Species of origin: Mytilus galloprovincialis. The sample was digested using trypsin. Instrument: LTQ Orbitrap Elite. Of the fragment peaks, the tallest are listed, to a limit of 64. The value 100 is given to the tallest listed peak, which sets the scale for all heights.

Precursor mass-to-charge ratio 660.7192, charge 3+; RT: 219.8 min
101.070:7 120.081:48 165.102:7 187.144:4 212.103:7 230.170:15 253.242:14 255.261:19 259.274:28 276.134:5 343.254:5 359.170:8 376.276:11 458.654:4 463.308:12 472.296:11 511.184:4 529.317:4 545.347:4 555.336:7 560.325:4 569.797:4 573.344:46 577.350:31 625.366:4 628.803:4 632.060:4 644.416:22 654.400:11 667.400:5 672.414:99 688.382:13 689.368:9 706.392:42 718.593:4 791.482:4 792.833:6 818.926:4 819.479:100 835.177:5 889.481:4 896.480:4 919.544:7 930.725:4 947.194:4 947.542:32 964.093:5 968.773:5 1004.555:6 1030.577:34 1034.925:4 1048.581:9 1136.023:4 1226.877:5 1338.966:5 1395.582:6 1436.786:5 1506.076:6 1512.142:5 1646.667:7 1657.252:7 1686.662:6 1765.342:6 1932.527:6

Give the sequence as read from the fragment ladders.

The precursor appears at m/z 660.7192 with charge 3+; its neutral mass is 1979.136 Da.

For the y series, read from the C-terminus and start from water plus a proton (19.018):
y1 376.276: +357.258 = K(+229.16)
y2 463.308: +87.032 = S
y3 577.350: +114.042 = N
y4 706.392: +129.042 = E
Last y ion to MH+: 1273.75 = a gap, left open

Stepping through the b ions from the N-terminus, beginning from a proton (1.007):
b1 343.254: +342.247 = L/I with the terminal +229.16
b2 472.296: +129.042 = E
b3 573.344: +101.048 = T
b4 672.414: +99.070 = V
b5 819.479: +147.065 = F
b6 947.542: +128.063 = Q
b7 1048.581: +101.039 = T

From b 1048.581, y 706.392 and the neutral mass: 226.18 = a gap consistent with L/I + L/I

These steps get as far as [TMT6plex]-LETVFQT[gap 226.18]ENSK[TMT6plex], leaving the gaps open. L = Leu or Ile.

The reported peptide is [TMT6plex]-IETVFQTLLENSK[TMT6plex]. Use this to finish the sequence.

- LL: calculated 226.168, observed 226.18
The whole peptide comes to 1979.134 Da, against 1979.136 measured.

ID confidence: 99%
What each peak is:
m/z 819.479: b5
m/z 672.414: b4
m/z 120.081: immonium F
m/z 573.344: b3
m/z 706.392: y4
m/z 1030.577: b7-H2O
m/z 947.542: b6
m/z 577.350: y3
m/z 644.416: a4
m/z 230.170: cleaved tag
m/z 688.382: y4-H2O
m/z 463.308: y2
m/z 654.400: b4-H2O
m/z 376.276: y1
m/z 472.296: b2
m/z 1048.581: b7
m/z 689.368: y4-NH3
m/z 919.544: a6
m/z 101.070: immonium Q
m/z 555.336: b3-H2O
m/z 343.254: b1
m/z 276.134: int FQ
m/z 545.347: a3
m/z 791.482: a5
m/z 560.325: y3-NH3